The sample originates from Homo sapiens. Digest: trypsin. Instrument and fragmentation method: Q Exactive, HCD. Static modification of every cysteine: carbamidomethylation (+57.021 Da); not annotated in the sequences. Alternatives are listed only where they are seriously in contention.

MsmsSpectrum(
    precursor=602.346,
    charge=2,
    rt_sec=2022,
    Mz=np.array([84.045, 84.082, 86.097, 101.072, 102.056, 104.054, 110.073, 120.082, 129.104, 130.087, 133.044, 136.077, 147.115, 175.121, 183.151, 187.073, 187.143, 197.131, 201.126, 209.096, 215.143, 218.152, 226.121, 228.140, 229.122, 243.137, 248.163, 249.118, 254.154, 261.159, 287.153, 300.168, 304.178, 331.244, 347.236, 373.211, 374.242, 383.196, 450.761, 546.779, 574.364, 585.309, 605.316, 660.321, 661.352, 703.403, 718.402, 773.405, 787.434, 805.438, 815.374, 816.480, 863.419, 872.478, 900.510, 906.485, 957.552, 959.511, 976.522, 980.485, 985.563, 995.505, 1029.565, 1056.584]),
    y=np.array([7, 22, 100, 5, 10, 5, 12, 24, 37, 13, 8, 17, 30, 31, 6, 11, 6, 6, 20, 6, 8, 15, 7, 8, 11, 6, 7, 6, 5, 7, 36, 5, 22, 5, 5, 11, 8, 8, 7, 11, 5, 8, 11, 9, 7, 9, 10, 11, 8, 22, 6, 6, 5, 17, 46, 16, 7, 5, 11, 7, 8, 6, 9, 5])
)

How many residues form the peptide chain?
The peptide has 10 residues.

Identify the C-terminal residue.
R = arginine.

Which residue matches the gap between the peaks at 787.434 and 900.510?
The peaks are 113.076 apart, matching leucine or isoleucine (L/I) with residue mass 113.084.

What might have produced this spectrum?
FRPAAMLIER
Estimated confidence: 95%
Alternative assignments: none found

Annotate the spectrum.
175.121: y(1) | 1056.584: y(9) | 304.178: b(2) | 787.434: b(7) | 900.510: b(8) | 450.761: b(8)^2 | 1029.565: b(9) | 287.153: b(2)-NH3 | 84.045: Imm-E-H2O | 86.097: Imm-L/I | 102.056: Imm-E | 104.054: Imm-M | 120.082: Imm-F